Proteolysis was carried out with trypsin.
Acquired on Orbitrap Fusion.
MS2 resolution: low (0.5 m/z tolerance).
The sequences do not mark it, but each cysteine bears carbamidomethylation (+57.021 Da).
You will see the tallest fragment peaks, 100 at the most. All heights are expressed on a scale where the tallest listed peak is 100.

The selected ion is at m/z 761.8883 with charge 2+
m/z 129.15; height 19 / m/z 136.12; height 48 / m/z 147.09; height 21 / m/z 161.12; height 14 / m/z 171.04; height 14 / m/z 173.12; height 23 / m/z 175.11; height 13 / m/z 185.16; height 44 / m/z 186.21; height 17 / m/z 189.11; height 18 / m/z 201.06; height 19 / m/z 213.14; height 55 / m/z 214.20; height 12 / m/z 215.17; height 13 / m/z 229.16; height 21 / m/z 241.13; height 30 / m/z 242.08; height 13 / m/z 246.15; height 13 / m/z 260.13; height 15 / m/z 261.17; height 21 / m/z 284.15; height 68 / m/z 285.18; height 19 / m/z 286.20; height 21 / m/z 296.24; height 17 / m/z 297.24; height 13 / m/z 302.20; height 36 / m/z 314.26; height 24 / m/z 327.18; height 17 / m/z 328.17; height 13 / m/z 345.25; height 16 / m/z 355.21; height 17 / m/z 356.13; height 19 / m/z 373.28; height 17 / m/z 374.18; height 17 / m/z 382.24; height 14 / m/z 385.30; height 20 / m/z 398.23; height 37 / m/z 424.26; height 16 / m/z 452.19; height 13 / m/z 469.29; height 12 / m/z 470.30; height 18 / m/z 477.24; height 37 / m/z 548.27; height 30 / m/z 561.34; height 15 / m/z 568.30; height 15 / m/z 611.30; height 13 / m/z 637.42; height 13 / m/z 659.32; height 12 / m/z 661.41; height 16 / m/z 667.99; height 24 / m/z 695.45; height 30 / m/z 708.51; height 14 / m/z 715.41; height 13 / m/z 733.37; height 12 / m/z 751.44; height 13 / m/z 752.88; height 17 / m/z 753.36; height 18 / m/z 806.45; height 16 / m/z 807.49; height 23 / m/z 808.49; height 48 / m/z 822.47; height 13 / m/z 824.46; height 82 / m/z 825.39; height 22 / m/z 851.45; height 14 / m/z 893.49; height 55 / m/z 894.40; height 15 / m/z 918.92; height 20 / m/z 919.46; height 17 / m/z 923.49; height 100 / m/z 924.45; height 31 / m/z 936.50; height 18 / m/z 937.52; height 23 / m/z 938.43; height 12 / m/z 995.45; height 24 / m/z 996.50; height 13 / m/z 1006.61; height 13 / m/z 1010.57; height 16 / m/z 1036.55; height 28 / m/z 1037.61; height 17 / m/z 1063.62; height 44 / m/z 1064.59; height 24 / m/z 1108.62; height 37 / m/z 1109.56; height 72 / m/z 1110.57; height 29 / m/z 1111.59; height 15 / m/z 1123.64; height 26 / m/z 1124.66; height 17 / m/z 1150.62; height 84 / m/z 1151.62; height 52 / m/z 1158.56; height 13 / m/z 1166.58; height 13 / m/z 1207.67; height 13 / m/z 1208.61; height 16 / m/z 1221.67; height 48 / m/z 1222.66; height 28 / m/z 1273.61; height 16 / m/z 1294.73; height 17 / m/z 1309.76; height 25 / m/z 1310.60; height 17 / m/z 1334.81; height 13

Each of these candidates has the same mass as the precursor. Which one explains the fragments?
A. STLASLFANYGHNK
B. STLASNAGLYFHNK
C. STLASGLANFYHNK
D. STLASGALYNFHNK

C
In terms of matched b and y ions, the counts are 12 for A, 13 for B, 17 for C and 15 for D.

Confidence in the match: 99%
Fragment matches: 147.09 [y1]; 261.17 [y2]; 398.23 [y3]; 561.34 [y4]; 708.51 [y5]; 822.47 [y6]; 893.49 [y7]; 1006.61 [y8]; 1063.62 [y9]; 1150.62 [y10]; 1221.67 [y11]; 1334.81 [y12]; 667.99 [y12 2+]; 189.11 [b2]; 302.20 [b3]; 373.28 [b4]; 129.15 [y1-H2O]; 171.04 [b2-H2O]; 284.15 [b3-H2O]; 355.21 [b4-H2O]; 1108.62 [b11-NH3]; 161.12 [a2]; 345.25 [a4]; 752.88 [p-H2O 2+]; 136.12 [imm(Y)]; 894.40 [y7 M+1]; 1064.59 [y9 M+1]; 1151.62 [y10 M+1]; 1222.66 [y11 M+1]